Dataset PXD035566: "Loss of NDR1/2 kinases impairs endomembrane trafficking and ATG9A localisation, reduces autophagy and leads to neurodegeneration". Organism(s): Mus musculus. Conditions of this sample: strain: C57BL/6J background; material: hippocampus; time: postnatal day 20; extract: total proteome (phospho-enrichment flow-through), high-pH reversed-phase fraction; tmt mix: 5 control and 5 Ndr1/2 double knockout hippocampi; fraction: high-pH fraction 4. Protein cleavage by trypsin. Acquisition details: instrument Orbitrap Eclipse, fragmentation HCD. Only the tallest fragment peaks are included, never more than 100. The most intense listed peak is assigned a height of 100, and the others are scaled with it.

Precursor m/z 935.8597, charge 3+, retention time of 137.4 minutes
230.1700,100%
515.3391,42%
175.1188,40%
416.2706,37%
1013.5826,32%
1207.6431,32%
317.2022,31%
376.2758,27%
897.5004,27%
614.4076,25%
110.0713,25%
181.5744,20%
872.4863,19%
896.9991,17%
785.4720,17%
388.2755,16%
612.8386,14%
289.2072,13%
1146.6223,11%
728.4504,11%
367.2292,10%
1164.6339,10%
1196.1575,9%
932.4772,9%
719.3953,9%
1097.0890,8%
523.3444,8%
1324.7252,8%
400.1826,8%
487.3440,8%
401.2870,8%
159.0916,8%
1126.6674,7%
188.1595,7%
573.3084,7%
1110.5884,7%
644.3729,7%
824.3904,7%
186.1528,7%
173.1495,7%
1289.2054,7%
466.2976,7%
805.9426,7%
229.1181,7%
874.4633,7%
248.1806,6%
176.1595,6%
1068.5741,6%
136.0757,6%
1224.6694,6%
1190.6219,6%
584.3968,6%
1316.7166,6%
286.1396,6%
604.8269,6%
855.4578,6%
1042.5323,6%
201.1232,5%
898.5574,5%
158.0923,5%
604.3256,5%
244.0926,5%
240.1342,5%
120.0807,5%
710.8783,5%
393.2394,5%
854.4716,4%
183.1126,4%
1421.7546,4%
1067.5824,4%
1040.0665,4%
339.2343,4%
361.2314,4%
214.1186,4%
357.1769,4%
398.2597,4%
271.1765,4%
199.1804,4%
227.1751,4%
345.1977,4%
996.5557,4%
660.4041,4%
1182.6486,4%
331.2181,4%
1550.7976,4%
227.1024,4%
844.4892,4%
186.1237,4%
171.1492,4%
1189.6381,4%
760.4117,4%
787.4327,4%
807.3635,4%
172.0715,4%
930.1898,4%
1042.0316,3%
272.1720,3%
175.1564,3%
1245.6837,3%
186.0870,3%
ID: (tmt)-SVVVNGIDLLENVPPRTENELLR (99%)
Chemical formula: C120[13C]4H210N33[15N]O39; Mass error: -0.9 ppm; Cleavages seen: 15 of 22; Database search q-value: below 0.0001; From protein: Coronin-2B (Coro2b, Q8BH44); Location: 418-440
Labelled peaks: 230.1700 (tag ion) | 515.3391 (b3) | 175.1188 (y1) | 416.2706 (b2) | 1013.5826 (b8) | 1207.6431 (y10-NH3) | 317.2022 (b1) | 897.5004 (y15++ isotope) | 614.4076 (b4) | 896.9991 (y15++) | 785.4720 (b6) | 388.2755 (a2) | 612.8386 (y10++) | 289.2072 (a1) | 728.4504 (b5) | 719.3953 (y12++) | 400.1826 (internal-NGID) | 487.3440 (a3) | 401.2870 (y3) | 1126.6674 (b9) | 1110.5884 (y9-NH3) | 644.3729 (y5) | 229.1181 (internal-ID) | 874.4633 (y7) | 1224.6694 (y10) | 286.1396 (internal-GID) | 604.8269 (y10-NH3++ isotope) | 201.1232 (internal-ID-CO) | 898.5574 (b7) | 158.0923 (y1-NH3) | 604.3256 (y10-NH3++) | 244.0926 (internal-EN) | 710.8783 (y12-NH3++) | 214.1186 (internal-VN) | 357.1769 (internal-LEN) | 398.2597 (b2-H2O) | 271.1765 (y2-NH3) | 199.1804 (internal-LL-CO) | 227.1751 (internal-LL) | 996.5557 (b8-NH3) | 186.1237 (internal-VN-CO) | 172.0715 (internal-NG) | 930.1898 (precursor-NH3+++)